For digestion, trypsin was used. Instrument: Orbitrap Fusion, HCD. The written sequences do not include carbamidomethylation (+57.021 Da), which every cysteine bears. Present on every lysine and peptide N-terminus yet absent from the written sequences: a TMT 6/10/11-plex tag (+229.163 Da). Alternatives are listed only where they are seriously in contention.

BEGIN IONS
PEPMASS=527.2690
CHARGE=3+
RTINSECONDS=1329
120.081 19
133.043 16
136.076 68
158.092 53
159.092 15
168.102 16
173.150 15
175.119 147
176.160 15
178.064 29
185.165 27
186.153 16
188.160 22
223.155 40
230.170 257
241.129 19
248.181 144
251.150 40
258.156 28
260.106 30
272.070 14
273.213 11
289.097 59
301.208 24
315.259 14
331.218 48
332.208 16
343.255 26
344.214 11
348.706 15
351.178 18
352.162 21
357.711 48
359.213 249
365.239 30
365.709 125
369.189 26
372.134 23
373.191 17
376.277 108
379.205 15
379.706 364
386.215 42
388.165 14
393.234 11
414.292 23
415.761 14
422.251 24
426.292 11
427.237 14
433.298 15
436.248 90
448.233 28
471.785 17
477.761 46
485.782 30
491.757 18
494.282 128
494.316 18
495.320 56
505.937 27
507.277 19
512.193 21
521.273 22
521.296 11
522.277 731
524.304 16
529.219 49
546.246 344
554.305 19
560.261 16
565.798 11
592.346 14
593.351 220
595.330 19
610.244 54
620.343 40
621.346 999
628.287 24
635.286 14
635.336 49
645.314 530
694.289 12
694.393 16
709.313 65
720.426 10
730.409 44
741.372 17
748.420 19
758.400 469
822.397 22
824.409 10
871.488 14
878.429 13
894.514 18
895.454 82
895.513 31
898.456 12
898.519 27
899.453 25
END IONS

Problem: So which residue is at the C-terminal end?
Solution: That is arginine (R).

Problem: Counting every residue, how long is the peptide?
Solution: Length: 10 residues.

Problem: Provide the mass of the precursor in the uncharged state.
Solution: Evaluating 3 × (m/z − 1.00728) gives 1578.785 Da.

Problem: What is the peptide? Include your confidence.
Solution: EYVHLVCQM(+15.99)R
Confidence: secure
Other contenders: none close

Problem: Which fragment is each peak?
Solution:
- b3, 621.346
- b2, 522.277
- y5-CH4SO, 645.314
- b4, 758.400
- b4++, 379.706
- y4-CH4SO, 546.246
- cleaved tag, 230.170
- b1, 359.213
- a3, 593.351
- y1, 175.119
- a2, 494.282
- b5++, 436.248
- y7-CH4SO, 895.454
- imm Y, 136.076
- y5, 709.313
- internal CQ, 289.097
- y4, 610.244
- y1-NH3, 158.092
- a1, 331.218
- a4, 730.409
- y3-CH4SO, 386.215
- internal HL-CO, 223.155
- internal HL, 251.150
- internal VC, 260.106
- b6++, 485.782
- y2-CH4SO, 258.156
- precursor-CH4SO+++, 505.937
- y6, 822.397
- internal LVC, 373.191
- imm C(cam), 133.043
- b5, 871.488
- internal VCQ, 388.165
- b7++, 565.798

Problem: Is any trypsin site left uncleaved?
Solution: No missed sites.

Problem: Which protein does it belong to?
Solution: E3 ubiquitin-protein ligase HUWE1 (Huwe1, P51593), residues 4285 to 4294; number of other genes with the same peptide: 1.

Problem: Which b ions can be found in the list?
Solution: b1, b2, b3, b4, b5, b6 and b7.